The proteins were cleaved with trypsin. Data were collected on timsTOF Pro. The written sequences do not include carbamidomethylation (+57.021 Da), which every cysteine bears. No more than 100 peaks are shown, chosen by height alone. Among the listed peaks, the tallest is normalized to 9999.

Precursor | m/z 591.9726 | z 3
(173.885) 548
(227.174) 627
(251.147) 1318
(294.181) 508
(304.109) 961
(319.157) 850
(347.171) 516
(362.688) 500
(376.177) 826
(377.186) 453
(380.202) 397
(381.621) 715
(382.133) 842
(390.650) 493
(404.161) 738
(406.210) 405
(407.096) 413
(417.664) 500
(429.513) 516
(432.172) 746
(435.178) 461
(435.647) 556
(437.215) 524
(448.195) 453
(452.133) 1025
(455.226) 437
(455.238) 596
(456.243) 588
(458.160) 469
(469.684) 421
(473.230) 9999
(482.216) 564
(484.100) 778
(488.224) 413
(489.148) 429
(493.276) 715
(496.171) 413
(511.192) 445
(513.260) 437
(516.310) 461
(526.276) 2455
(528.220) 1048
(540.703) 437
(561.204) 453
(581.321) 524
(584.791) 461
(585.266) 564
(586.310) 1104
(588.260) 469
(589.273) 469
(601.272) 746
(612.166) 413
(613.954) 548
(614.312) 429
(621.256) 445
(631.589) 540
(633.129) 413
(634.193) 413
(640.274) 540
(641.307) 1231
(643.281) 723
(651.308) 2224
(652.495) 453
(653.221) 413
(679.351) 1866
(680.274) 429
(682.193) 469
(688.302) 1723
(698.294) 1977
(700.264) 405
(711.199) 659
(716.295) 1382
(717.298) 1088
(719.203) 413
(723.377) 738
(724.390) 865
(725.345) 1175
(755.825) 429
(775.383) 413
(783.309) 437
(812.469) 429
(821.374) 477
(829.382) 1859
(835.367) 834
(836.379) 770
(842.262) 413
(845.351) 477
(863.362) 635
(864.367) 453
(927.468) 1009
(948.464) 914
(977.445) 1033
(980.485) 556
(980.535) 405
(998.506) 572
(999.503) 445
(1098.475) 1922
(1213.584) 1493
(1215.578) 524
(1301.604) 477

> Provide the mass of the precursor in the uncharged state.
Taking the proton mass 1.00728 off the m/z and then multiplying by 3 gives 1772.896 Da.

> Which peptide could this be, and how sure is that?
LLVFSTDAGFHLPGDGK
Posterior probability: 99%

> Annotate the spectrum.
227.17 b2, 319.16 y3, 376.18 y4, 455.23 y5-H2O, 455.24 y9-H2O++, 473.23 y5, 586.31 y6, 651.31 y13++, 723.38 y7, 927.47 y9, 980.49 y10-H2O, 998.51 y10, 999.50 y10 13C, 1301.60 y13